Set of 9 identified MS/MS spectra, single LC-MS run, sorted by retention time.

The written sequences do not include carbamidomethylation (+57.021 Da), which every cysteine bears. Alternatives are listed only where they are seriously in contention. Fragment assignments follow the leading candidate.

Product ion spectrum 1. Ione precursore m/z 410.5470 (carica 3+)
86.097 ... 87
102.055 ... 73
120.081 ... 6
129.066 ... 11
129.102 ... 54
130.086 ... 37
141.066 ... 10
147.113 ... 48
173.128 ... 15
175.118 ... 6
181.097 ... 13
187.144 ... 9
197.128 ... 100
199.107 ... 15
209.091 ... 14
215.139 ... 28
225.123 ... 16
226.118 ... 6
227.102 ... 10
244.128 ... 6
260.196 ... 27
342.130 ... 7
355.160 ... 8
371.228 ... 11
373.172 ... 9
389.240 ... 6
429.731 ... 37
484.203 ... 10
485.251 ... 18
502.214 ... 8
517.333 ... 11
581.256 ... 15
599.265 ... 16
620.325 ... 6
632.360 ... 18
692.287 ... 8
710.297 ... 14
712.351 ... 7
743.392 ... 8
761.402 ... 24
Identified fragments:
* 147.113 = y(1)
* 260.196 = y(2)
* 389.240 = y(3)
* 517.333 = y(4)
* 632.360 = y(5)
* 761.402 = y(6)
* 429.731 = y(7)^2+
* 129.102 = y(1)-H2O
* 130.086 = y(1)-NH3
* 371.228 = y(3)-H2O
* 743.392 = y(6)-H2O
* 485.251 = y(8)-H2O^2+
* 225.123 = b(2)-H2O
* 102.055 = a(1)
* 215.139 = a(2)
* 199.107 = int. EP-CO
* 209.091 = int. EP-H2O
* 227.102 = int. EP
* 244.128 = int. DK
* 342.130 = int. PED
* 355.160 = int. EDK-H2O
* 373.172 = int. EDK
* 502.214 = int. EDKE
* 599.265 = int. PEDKE
* 712.351 = int. PEDKEI
* 86.097 = imm L/I
Proposed sequence: ELEPEDKEIK
Confidence: 99%

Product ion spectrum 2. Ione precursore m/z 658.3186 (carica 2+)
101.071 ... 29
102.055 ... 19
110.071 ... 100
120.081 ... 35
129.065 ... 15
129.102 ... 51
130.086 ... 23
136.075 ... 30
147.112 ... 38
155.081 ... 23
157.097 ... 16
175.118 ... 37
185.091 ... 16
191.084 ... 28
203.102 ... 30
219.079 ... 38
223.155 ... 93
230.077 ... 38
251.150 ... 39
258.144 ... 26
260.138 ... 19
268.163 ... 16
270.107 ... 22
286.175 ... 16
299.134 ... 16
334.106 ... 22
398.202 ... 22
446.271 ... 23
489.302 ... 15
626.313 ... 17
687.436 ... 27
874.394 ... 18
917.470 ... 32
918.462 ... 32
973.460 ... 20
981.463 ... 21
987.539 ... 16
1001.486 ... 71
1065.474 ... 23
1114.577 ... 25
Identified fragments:
* 175.118 = y(1)
* 446.271 = y(4)
* 251.150 = b(2)
* 1001.486 = y(9)-CH4SO
* 1114.577 = y(10)-CH4SO
* 223.155 = a(2)
* 102.055 = imm E
* 110.071 = imm H
Proposed sequence: HIM(+15.99)IDEDLSAR
Confidence: 90%

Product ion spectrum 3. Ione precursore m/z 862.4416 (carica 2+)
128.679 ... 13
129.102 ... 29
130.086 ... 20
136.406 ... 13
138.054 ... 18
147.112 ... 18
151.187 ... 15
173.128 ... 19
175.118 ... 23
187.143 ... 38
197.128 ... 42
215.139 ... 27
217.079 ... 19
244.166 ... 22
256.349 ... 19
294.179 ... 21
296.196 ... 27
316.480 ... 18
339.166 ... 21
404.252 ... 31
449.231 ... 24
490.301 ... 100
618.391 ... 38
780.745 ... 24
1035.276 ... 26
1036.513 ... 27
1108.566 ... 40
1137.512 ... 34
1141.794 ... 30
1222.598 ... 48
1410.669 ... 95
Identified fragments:
* 147.112 = y(1)
* 294.179 = y(2)
* 490.301 = y(4)
* 618.391 = y(5)
* 1036.513 = y(9)
* 1222.598 = y(11)
* 1410.669 = y(13)
* 215.139 = b(2)
* 129.102 = y(1)-H2O
* 130.086 = y(1)-NH3
* 197.128 = b(2)-H2O
* 296.196 = b(3)-H2O
* 187.143 = a(2)
* 217.079 = int. TD
Proposed sequence: ITVSTDASSEDKPVFK
Confidence: 99%

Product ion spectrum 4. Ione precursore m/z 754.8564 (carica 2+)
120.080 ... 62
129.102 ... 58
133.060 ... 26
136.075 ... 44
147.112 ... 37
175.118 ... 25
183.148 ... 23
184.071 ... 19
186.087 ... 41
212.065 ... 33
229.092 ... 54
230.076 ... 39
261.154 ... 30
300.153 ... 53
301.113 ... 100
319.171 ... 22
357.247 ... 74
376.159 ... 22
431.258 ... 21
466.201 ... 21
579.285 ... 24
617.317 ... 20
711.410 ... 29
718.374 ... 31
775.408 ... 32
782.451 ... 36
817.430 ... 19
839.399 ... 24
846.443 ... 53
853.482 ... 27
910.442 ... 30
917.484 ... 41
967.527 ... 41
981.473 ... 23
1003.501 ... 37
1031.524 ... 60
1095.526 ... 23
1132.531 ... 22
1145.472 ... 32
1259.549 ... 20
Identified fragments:
* 175.118 = y(1)
* 319.171 = y(3)
* 466.201 = y(4)
* 579.285 = y(5)
* 839.399 = y(7)
* 910.442 = y(8)
* 981.473 = y(9)
* 1095.526 = y(10)
* 186.087 = b(2)
* 301.113 = b(3)
* 775.408 = y(7)-CH4SO
* 846.443 = y(8)-CH4SO
* 917.484 = y(9)-CH4SO
* 1031.524 = y(10)-CH4SO
Proposed sequence: ANDLNAAM(+15.99)IIM(+15.99)GSR
Confidence: 90%

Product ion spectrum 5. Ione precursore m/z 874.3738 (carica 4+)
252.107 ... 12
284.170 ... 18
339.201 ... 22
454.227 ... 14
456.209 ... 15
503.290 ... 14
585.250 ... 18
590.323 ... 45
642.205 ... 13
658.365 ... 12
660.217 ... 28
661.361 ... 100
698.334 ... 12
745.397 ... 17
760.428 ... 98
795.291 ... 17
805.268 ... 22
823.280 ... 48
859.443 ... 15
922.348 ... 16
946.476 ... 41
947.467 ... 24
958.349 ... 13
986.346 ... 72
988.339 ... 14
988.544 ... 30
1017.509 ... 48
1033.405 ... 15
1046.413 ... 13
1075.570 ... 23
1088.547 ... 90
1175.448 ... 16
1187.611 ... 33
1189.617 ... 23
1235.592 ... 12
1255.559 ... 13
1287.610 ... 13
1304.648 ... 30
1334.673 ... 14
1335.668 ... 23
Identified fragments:
* 284.170 = y(2)
* 658.365 = y(6)
* 745.397 = y(7)
* 859.443 = y(8)
* 946.476 = y(9)
* 1017.509 = y(10)
* 1088.547 = y(11)
* 1187.611 = y(12)
* 1334.673 = y(13)
* 252.107 = b(2)
* 660.217 = b(5)
* 823.280 = b(6)
* 986.346 = b(7)
* 642.205 = b(5)-H2O
* 805.268 = b(6)-H2O
* 922.348 = b(7)-CH4SO
* 795.291 = a(6)
* 958.349 = a(7)
* 339.201 = int. PLQ
* 454.227 = int. PLQD
* 1335.668 = y(13) isotope
Proposed sequence: NHM(+15.99)CTYYPLQDCSETDEFVAASNSGGFLHK
Confidence: 90%

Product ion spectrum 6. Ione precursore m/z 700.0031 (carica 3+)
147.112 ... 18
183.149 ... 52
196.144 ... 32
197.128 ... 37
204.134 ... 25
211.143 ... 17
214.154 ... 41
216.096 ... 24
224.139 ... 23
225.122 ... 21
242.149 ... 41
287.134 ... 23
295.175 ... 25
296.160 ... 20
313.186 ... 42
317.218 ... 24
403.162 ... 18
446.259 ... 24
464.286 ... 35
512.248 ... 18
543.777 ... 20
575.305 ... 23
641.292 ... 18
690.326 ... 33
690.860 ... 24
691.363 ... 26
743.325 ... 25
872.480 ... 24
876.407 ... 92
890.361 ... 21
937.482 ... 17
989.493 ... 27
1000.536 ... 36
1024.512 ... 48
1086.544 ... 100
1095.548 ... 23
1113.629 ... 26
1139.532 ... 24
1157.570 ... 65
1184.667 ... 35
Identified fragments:
* 147.112 = y(1)
* 204.134 = y(2)
* 317.218 = y(3)
* 464.286 = y(4)
* 937.482 = y(8)
* 1024.512 = y(9)
* 1095.548 = y(10)
* 242.149 = b(2)
* 743.325 = b(7)
* 890.361 = b(8)
* 224.139 = b(2)-H2O
* 225.122 = b(2)-NH3
* 214.154 = a(2)
* 403.162 = int. CEL
Proposed sequence: IQGSNQDM(+15.99)LASACELFLGK
Confidence: 99%

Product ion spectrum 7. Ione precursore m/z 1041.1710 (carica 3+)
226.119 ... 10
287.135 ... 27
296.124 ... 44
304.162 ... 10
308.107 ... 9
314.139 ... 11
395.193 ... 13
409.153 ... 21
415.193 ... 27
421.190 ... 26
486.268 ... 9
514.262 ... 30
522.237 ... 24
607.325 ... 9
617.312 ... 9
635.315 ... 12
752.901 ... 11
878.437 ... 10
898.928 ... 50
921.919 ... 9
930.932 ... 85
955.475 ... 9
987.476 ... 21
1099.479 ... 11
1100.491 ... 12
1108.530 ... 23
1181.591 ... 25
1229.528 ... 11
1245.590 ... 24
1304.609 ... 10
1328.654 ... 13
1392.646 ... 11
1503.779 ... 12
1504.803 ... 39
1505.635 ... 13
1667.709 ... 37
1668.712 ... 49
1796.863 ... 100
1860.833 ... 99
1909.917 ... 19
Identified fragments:
* 878.437 = y(7)
* 1108.530 = y(9)
* 1245.590 = y(10)
* 1392.646 = y(11)
* 1860.833 = y(15)
* 930.932 = y(15)^2+
* 987.476 = y(16)^2+
* 1304.609 = y(21)^2+
* 287.135 = b(3)
* 415.193 = b(4)
* 514.262 = b(5)
* 1181.591 = y(10)-CH4SO
* 1328.654 = y(11)-CH4SO
* 1796.863 = y(15)-CH4SO
* 898.928 = y(15)-CH4SO^2+
* 921.919 = y(15)-H2O^2+
* 955.475 = y(16)-CH4SO^2+
* 486.268 = a(5)
* 409.153 = int. TCF
* 421.190 = int. CFL
* 522.237 = int. LTCF
Proposed sequence: TGQQVLTCFLLPQQDFHTESM(+15.99)ENLLR
Confidence: 90%

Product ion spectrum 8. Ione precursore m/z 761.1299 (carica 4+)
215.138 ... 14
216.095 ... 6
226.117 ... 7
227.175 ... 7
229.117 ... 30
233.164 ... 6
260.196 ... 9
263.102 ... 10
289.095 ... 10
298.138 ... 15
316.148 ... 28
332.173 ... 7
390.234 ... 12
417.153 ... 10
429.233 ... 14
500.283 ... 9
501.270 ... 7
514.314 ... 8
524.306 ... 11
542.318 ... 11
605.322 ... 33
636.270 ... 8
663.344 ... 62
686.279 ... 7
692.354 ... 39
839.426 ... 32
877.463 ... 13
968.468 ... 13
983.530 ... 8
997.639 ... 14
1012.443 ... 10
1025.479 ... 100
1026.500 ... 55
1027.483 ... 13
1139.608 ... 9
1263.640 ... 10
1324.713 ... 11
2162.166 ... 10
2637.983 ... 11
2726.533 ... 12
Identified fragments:
* 390.234 = y(4)
* 605.322 = y(6)
* 692.354 = y(7)
* 839.426 = y(8)
* 968.468 = y(9)
* 1025.479 = y(10)
* 229.117 = b(2)
* 316.148 = b(3)
* 429.233 = b(4)
* 542.318 = b(5)
* 983.530 = b(9)
* 1324.713 = b(12)
* 500.283 = y(5)-H2O
* 501.270 = y(5)-NH3
* 298.138 = b(3)-H2O
* 524.306 = b(5)-H2O
* 216.095 = int. SQ
* 227.175 = int. LL
* 289.095 = int. CQ
* 417.153 = int. CQQ
Proposed sequence: LDSLLLAEQINNYCQQIGEFSSQSVGK
Confidence: 90%

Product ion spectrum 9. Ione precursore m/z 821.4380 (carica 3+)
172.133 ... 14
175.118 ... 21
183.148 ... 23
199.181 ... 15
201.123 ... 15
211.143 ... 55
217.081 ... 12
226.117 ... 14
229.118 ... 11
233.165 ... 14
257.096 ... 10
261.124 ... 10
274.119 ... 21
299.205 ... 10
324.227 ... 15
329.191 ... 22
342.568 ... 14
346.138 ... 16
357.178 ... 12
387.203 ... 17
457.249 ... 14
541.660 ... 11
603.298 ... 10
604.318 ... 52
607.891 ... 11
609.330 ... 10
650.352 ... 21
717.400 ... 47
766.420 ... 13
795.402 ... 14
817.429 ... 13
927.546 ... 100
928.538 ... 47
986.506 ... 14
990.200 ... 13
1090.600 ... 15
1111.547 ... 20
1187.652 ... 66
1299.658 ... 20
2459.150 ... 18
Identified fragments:
* 175.118 = y(1)
* 329.191 = y(3)
* 457.249 = y(4)
* 604.318 = y(5)
* 717.400 = y(6)
* 1090.600 = y(9)
* 1187.652 = y(10)
* 274.119 = b(2)
* 387.203 = b(3)
* 795.402 = y(14)-NH3^2+
* 183.148 = int. PL-CO
* 201.123 = int. ID-CO
* 211.143 = int. PL
* 226.117 = int. QP
* 229.118 = int. ID
* 261.124 = int. PY
* 324.227 = int. PLL
* 357.178 = int. IDAG
Proposed sequence: LCLIDAGLAFNSPYPLLFQPGR
Confidence: 90%

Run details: Sample from Mytilus edulis. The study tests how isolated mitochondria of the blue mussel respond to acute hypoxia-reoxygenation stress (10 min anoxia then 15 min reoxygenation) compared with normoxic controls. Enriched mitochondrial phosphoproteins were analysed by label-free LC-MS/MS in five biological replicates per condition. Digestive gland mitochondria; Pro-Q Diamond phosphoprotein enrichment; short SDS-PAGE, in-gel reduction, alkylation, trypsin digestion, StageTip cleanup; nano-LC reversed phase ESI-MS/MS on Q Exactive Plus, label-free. Recorded for this sample: material: digestive gland mitochondria; extract: phosphoprotein enrichment; treatment: normoxic control. Digestion enzyme: trypsin.